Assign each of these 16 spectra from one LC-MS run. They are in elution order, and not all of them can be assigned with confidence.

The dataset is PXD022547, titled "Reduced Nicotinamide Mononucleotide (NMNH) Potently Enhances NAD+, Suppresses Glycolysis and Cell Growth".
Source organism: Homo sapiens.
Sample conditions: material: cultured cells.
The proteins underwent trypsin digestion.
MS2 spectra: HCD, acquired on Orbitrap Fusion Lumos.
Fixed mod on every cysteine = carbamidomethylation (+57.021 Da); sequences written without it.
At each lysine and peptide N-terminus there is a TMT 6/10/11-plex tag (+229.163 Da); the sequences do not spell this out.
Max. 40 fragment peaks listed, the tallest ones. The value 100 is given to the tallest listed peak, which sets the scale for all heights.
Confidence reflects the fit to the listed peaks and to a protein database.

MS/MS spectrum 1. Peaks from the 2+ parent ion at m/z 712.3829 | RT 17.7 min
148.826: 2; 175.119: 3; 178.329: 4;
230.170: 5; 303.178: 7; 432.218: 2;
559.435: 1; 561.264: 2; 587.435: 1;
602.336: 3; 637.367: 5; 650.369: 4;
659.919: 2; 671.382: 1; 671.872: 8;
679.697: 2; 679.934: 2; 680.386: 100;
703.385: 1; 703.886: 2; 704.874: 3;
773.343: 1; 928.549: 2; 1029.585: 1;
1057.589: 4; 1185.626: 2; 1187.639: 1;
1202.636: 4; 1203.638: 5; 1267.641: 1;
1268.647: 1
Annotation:
y1: 175.119
whole tag: 230.170
y2: 303.178
y3: 432.218
a1: 559.435
y4: 561.264
b1: 587.435
precursor-CH4SO++: 680.386
precursor-H2O++: 703.385
precursor-H2O++ isotope: 703.886
y6-CH4SO: 773.343
b4-CH4SO: 928.549
b5-CH4SO: 1057.589
Likeliest peptide: KM[+15.9949]EEEQR 85%
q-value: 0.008 | Residues whose order the peaks leave open: M2-E3

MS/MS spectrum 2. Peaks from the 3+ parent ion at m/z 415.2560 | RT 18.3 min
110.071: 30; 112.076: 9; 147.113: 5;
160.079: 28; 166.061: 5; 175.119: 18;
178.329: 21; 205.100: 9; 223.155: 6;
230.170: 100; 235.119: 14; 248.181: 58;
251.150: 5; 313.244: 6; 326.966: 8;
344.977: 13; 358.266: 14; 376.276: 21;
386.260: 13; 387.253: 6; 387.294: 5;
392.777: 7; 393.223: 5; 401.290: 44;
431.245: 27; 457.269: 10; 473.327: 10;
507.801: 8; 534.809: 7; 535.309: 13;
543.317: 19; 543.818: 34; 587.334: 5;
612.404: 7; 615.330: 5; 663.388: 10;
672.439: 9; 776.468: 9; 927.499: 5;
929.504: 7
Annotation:
y1: 175.119
whole tag: 230.170
b3: 431.245
a5: 587.334
y3-NH3: 612.404
b5: 615.330
Likeliest peptide: SGGPSPKR 55%

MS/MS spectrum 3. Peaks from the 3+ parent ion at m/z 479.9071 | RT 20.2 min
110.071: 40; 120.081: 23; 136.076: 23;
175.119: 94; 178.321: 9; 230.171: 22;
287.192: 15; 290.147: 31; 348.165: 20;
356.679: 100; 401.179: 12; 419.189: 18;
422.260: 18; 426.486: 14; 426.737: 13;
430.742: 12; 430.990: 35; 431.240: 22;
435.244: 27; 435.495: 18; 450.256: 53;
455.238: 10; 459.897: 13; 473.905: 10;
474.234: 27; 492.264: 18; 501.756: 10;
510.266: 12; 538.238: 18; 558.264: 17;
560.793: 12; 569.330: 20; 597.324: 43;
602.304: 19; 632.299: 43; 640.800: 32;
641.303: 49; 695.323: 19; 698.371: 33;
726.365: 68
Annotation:
imm H: 110.071
imm F: 120.081
imm Y: 136.076
y1: 175.119
whole tag: 230.171
b1: 287.192
y2: 290.147
y5-NH3++: 348.165
y5++: 356.679
y3-H2O: 401.179
y3: 419.189
a2: 422.260
b2: 450.256
precursor-H2O+++: 473.905
precursor-NH3+++: 474.234
b6-NH3++: 501.756
b6++: 510.266
int. HRED: 538.238
y4-NH3: 558.264
a3: 569.330
b3: 597.324
b8++: 632.299
y5-NH3: 695.323
a4: 698.371
b4: 726.365
Likeliest peptide: GYFEHREDR 99%
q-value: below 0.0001 | Residues whose order the peaks leave open: H5-R6

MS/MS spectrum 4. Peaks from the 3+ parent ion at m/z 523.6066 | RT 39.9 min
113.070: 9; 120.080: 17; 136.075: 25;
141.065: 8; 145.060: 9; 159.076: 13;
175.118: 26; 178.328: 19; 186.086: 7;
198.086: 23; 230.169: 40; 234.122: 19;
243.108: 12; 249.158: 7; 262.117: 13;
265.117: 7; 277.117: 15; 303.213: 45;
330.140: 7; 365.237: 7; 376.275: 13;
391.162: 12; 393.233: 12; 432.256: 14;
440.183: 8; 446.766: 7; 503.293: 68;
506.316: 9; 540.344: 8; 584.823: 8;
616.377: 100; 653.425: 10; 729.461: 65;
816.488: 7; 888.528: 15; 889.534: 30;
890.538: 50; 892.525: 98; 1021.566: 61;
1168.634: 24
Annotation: -
Likeliest peptide: no peptide assigned

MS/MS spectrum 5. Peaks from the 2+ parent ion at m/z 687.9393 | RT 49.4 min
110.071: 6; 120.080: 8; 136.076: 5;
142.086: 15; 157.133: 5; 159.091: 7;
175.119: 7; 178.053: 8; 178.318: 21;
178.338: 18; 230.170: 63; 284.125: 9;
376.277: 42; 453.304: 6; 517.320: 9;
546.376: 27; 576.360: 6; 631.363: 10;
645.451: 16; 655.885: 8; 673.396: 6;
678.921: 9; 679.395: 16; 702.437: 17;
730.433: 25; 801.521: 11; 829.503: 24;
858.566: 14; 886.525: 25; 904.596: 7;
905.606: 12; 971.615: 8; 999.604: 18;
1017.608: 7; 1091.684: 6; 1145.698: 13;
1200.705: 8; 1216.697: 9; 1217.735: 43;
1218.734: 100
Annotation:
whole tag: 230.170
y1: 376.277
b3-H2O: 453.304
y3: 546.376
b7: 829.503
b8: 886.525
a9: 971.615
b9: 999.604
Likeliest peptide: GALLGTSGLK 25%

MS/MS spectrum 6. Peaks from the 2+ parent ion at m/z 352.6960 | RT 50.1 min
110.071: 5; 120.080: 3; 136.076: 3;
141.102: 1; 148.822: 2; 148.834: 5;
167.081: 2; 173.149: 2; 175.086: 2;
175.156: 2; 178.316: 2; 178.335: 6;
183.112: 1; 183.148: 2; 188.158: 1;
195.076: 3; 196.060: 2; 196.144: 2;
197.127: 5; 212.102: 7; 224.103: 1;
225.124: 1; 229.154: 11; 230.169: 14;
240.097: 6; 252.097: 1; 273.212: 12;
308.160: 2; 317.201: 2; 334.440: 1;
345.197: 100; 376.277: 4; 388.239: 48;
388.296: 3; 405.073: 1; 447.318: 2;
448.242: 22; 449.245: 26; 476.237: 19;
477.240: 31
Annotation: -
Likeliest peptide: no peptide assigned

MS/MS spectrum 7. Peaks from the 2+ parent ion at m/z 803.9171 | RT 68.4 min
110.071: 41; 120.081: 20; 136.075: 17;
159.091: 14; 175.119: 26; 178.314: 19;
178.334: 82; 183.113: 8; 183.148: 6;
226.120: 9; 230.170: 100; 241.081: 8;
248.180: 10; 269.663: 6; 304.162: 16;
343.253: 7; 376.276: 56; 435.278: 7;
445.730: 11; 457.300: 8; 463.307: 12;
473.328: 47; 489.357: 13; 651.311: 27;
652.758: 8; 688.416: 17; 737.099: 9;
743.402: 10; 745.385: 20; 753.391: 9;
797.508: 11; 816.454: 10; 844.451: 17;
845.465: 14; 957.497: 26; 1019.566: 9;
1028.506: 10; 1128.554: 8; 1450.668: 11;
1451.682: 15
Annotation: -
Likeliest peptide: no reliable match

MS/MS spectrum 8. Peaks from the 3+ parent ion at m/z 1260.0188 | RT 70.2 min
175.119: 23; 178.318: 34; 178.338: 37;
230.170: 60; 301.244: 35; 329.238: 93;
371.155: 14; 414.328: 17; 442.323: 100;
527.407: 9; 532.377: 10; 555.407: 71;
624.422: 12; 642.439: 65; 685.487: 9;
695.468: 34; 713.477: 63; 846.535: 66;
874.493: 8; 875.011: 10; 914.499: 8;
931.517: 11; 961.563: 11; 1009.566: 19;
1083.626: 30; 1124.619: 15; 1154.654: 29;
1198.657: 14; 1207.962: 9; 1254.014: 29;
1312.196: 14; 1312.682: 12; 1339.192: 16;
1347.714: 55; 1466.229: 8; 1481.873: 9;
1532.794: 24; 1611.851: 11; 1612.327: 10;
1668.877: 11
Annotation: -
Likeliest peptide: no reliable match

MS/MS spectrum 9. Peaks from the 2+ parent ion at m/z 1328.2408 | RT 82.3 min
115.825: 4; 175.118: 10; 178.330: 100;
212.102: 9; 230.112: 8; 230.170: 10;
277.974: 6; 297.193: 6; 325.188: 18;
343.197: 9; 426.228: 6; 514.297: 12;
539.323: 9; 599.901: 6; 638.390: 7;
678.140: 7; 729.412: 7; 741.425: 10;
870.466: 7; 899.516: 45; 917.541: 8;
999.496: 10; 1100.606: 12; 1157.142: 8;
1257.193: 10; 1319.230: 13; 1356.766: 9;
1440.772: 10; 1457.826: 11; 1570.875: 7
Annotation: -
Likeliest peptide: no reliable match

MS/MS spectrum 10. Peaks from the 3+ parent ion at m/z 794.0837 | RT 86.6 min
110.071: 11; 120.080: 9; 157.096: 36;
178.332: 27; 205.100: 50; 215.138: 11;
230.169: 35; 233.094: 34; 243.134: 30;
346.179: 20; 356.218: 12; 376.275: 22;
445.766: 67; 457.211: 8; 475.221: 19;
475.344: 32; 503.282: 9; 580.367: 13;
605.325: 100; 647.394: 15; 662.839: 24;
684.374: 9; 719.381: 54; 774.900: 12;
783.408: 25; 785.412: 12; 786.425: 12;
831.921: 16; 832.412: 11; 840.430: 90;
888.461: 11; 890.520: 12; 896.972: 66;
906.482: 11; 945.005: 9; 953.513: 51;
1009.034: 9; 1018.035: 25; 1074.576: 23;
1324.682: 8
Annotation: -
Likeliest peptide: unknown

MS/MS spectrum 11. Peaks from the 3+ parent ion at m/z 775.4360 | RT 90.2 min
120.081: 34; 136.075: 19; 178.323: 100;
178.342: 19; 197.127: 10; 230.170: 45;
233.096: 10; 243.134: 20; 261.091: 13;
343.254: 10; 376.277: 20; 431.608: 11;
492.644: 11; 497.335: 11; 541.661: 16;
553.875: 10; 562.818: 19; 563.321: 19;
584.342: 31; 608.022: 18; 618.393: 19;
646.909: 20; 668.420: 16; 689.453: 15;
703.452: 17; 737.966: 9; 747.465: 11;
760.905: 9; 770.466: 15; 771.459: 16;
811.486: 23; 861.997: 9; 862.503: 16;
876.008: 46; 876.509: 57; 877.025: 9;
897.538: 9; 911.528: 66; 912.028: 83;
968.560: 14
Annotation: -
Likeliest peptide: no confident match

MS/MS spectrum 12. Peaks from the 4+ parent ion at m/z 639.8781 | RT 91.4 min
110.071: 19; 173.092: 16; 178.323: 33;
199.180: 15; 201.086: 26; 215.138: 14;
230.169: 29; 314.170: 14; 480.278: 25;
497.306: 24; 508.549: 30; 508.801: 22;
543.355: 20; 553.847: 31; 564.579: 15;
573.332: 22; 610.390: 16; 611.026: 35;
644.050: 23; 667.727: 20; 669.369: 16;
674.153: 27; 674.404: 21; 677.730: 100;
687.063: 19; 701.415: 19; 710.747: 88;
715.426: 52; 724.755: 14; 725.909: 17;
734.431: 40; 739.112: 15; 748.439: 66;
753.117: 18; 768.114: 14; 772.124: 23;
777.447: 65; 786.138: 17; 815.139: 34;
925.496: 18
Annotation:
whole tag: 230.169
y7++: 553.847
y8++: 610.390
b5-H2O: 715.426
Likeliest peptide: TAFLAGEGLFTLSLNIRFK 60%

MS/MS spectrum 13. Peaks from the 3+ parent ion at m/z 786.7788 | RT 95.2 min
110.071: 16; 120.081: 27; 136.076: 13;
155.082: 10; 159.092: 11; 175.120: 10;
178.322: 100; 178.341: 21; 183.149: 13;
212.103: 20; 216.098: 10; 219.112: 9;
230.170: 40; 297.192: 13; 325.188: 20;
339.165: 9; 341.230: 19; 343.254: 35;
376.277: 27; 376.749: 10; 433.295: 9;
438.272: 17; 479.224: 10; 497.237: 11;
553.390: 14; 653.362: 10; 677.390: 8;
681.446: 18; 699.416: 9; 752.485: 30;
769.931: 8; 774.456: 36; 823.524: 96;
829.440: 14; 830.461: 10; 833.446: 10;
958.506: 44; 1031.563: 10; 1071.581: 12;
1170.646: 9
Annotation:
int. PGG: 212.103
whole tag: 230.170
int. IPGG: 325.188
int. PGPS: 339.165
b1: 343.254
int. PGGLI: 438.272
int. PGPSSA: 497.237
b3: 553.390
b4: 681.446
b5: 752.485
b6: 823.524
y9: 829.440
Likeliest peptide: IPIQAAPGPSSAPIPGGLISQAS 90%
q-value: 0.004 | Residues whose order the peaks leave open: P2-I3, P7-I14, P15-S23

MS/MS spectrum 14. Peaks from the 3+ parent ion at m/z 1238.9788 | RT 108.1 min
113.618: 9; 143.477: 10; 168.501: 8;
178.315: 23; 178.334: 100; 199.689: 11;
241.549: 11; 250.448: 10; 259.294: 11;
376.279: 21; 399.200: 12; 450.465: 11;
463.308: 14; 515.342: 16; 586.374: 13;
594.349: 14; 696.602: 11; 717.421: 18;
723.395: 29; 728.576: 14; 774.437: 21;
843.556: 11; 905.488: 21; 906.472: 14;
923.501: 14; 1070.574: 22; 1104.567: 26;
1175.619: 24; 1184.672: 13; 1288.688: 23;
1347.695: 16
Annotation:
y1: 376.279
y2: 463.308
b3: 515.342
b4: 586.374
y3: 594.349
b5: 717.421
y4: 723.395
b6: 774.437
b7: 905.488
y6-NH3: 906.472
y6: 923.501
y7: 1070.574
b9: 1104.567
b10: 1175.619
b11: 1288.688
Likeliest peptide: TAIAMGMAQALGPDTPFTAIAGSEIFSLEMSK 90%
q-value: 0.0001 | Residues whose order the peaks leave open: T1-I3, A8-Q9, G12-I25, S27-L28

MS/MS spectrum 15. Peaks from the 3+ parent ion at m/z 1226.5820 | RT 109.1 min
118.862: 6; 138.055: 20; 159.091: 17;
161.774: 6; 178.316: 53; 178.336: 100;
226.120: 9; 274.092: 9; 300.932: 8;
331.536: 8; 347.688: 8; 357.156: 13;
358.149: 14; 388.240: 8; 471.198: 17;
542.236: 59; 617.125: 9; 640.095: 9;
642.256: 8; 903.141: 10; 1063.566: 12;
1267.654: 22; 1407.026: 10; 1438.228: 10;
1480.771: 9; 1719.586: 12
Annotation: -
Likeliest peptide: not identified

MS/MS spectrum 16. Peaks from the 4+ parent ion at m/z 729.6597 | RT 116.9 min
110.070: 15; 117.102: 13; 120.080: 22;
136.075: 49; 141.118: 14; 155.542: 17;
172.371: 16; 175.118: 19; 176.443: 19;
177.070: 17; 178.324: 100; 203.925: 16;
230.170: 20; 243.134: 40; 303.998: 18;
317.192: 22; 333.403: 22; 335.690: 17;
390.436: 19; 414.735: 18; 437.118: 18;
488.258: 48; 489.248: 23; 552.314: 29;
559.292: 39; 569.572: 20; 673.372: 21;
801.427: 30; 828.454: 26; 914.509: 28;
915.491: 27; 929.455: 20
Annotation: -
Likeliest peptide: no confident match